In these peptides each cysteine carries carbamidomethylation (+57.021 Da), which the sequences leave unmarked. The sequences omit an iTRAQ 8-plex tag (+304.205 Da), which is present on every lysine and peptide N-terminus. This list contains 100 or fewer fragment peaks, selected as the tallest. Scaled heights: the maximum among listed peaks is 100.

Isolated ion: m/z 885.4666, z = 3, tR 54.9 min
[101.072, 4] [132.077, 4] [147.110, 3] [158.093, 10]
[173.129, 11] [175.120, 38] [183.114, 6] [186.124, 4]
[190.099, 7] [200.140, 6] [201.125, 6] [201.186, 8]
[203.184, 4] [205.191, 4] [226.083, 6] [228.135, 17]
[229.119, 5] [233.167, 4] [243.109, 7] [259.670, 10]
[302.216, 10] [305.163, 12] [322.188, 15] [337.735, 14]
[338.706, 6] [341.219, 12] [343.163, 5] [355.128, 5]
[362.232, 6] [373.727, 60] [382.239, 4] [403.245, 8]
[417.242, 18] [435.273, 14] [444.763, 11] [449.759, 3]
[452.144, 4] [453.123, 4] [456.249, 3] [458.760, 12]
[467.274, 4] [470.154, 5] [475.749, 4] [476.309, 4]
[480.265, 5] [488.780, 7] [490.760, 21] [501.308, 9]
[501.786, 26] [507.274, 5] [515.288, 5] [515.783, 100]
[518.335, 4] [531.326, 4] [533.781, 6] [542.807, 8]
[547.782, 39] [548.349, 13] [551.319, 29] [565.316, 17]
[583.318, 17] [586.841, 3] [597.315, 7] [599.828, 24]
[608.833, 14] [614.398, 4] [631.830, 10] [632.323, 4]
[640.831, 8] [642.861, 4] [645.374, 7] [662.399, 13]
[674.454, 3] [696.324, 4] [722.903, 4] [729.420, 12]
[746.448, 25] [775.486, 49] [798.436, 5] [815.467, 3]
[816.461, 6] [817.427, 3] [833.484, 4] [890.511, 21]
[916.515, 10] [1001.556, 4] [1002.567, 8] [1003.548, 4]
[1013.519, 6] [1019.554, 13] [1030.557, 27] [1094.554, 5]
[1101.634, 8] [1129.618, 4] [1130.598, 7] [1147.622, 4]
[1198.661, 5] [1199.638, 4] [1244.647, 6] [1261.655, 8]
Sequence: GRLDSM[Oxidation]NVSLNQEDLNLLFR (prob. 0.99)
Modifications: oxidation on M6 | Calculated monoisotopic mass: 2653.3801 Da | Mass error: -0.8 ppm | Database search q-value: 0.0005 | From protein: Vacuolar protein sorting 13 homolog C (Vps13c, A0A8I5ZMR7) | Location: 1321-1340 | Residues whose order the peaks leave open: L3-D4
Annotation: 101.072 = immonium Q; 158.093 = y1-NH3; 173.129 = internal SL-CO; 175.120 = y1; 183.114 = internal SL-H2O; 200.140 = internal LN-CO; 201.125 = internal SL; 228.135 = internal LN; 229.119 = internal LD; 243.109 = internal NQ; 259.670 = b2^2; 305.163 = y2-NH3; 322.188 = y2; 341.219 = internal LNL; 343.163 = internal DLN; 362.232 = b1; 373.727 = b4^2; 417.242 = b5^2; 435.273 = y3; 456.249 = internal DLNL; 490.760 = b6^2; 501.308 = b2-NH3; 518.335 = b2; 531.326 = y4-NH3; 547.782 = b7^2; 548.349 = y4; 597.315 = b8^2; 614.398 = b3-NH3; 631.830 = b9-H2O^2; 632.323 = b9-NH3^2; 640.831 = b9^2; 645.374 = y5-NH3; 662.399 = y5; 729.420 = b4-NH3; 746.448 = b4; 775.486 = y6; 815.467 = b5-H2O; 816.461 = b5-NH3; 833.484 = b5; 890.511 = y7; 916.515 = b6-CH4SO; 1001.556 = y8-H2O; 1019.554 = y8; 1030.557 = b7-CH4SO; 1094.554 = b7; 1129.618 = y9-H2O; 1130.598 = y9-NH3; 1147.622 = y9; 1244.647 = y10-NH3; 1261.655 = y10

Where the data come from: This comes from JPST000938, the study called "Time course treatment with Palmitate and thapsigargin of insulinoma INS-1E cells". The sample was taken from Rattus rattus. Peptides were produced with trypsin as the protease. Recorded with HCD fragmentation (instrument: LTQ Orbitrap Velos).